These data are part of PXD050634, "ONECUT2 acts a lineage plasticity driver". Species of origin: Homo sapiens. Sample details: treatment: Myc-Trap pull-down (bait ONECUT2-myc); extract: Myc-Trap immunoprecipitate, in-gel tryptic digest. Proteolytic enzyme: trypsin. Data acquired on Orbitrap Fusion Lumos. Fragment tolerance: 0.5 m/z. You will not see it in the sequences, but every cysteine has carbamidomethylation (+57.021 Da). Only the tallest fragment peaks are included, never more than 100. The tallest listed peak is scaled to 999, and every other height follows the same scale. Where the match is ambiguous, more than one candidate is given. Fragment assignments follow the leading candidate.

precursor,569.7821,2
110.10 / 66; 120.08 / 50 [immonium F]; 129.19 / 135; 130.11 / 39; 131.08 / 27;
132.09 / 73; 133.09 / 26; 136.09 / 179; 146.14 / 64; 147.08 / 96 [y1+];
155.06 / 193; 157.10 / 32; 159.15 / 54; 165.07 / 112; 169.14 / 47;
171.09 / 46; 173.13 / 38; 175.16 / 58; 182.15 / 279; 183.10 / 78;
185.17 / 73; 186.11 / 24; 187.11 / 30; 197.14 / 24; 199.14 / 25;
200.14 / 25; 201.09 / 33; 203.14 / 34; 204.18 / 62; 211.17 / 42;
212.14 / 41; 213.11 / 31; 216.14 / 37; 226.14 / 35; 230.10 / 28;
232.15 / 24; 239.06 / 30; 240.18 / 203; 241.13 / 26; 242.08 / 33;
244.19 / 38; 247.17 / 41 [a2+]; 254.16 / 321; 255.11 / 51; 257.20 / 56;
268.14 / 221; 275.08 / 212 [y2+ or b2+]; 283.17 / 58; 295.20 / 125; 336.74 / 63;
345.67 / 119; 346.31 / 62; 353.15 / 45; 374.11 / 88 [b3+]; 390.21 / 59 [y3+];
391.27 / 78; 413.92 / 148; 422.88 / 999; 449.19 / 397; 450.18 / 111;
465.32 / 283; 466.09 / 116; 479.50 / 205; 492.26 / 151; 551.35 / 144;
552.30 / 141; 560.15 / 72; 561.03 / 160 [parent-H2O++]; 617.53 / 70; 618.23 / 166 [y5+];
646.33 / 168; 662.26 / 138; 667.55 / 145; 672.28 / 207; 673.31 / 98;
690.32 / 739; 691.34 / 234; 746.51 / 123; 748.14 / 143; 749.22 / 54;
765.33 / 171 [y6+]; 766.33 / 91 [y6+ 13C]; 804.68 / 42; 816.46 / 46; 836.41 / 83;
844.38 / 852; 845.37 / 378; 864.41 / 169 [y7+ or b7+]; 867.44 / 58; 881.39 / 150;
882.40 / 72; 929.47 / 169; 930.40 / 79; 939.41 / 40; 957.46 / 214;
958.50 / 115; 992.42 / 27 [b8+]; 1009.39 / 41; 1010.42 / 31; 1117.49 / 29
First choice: NCVFLDDKK
Probability correct: 0.90
Theoretical neutral mass: 1137.5488 Da
Precursor error: +0.7 ppm
Matched intensity: 11%
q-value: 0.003
Protein match: Histone-lysine N-methyltransferase 2A (KMT2A, Q03164)
Protein positions: 1963-1971
Protein's organism: Homo sapiens
Measured neutral mass: 1137.550 Da